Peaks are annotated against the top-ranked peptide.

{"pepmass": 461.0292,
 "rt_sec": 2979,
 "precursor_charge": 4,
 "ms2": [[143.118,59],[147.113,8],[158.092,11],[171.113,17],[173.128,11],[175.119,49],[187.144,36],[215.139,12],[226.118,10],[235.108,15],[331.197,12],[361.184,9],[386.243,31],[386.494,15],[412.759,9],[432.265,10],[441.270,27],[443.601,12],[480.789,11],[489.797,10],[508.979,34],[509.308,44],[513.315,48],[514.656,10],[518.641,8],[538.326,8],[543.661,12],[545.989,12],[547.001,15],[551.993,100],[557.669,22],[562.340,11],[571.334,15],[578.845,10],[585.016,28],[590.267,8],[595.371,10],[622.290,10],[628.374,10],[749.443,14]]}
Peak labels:
y1: 175.119
y4: 513.315
y7^2: 432.265
y8^2: 480.789
y13^3: 514.656
y13^4: 386.243
y14^3: 557.669
b2: 171.113
b7^2: 412.759
b8^2: 441.270
b9^2: 489.797
b10^2: 538.326
b12^3: 443.601
b14^3: 518.641
y1-17: 158.092
y6-17: 749.443
y11-17^2: 628.374
a2: 143.118
PQ internal: 226.118
y13^4+i: 386.494
Interpretation: AVELRVRGPPPRPQLR [very strong, 99%]
PTMs: none
Monoisotopic mass: 1840.0908 Da
Matched intensity: 49%
From protein: Alpha-1-B glycoprotein (A1BG, F6VJR6)
Protein's organism: Equus caballus

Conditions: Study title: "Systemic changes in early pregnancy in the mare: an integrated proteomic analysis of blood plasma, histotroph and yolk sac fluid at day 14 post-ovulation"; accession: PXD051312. In terms of species, the sample is from Equus caballus. Digestion protease: trypsin. Fragmented using HCD.